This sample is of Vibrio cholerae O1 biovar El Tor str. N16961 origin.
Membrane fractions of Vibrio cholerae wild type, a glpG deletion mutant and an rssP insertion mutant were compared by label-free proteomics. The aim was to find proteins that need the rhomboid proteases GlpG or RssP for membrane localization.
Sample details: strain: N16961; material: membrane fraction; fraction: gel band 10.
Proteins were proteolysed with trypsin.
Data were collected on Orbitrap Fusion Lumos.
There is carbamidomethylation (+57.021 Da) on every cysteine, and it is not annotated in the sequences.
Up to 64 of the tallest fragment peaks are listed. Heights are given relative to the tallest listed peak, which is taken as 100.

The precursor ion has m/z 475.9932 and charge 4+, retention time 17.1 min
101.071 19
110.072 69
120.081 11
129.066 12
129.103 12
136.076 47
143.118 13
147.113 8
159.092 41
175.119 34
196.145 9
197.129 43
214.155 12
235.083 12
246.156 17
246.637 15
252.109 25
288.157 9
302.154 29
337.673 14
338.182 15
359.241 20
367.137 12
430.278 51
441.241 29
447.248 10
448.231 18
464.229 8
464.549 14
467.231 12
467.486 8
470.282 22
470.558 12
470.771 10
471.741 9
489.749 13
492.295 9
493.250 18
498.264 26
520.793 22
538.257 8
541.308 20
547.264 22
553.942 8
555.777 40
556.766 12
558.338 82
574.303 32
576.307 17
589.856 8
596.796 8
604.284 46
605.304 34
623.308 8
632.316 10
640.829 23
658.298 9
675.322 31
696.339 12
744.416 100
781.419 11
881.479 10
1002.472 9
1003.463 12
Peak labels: 175.119 -> y1 +R, 246.156 -> y2 +A, 359.241 -> y3 +L, 430.278 -> y4 +A, 558.338 -> y5 +Q, 744.416 -> y6 +W, 881.479 -> y7 +H, 441.241 -> y7++, 498.264 -> y8++ +N, 555.777 -> y9++ +D, 640.829 -> y11++ +AV, 553.942 -> y14+++ +NHQ, 493.250 -> b4, 541.308 -> y5-NH3, 489.749 -> y8-NH3++, 547.264 -> y9-NH3++, 596.796 -> y10-NH3++, 632.316 -> y11-NH3++, 696.339 -> y12-NH3++, 338.182 -> b3-H2O, 604.284 -> b5-NH3, 302.154 -> b5-H2O++, 675.322 -> b6-NH3, 337.673 -> b6-H2O++, 1002.472 -> b9-H2O, 1003.463 -> b9-NH3, 101.071 -> a1, 214.155 -> a2, 471.741 -> p-NH3++++, 252.109 -> int. NH, 367.137 -> int. DNH, 110.072 -> imm. H, 159.092 -> imm. W
Proposed sequence: QINHQAVDNHWQALAR (99%)
Modified residues: none
Intensity explained: 65%
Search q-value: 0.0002
From protein: Uncharacterized protein (VC_1492, Q9KRZ1)
Location: 1514-1529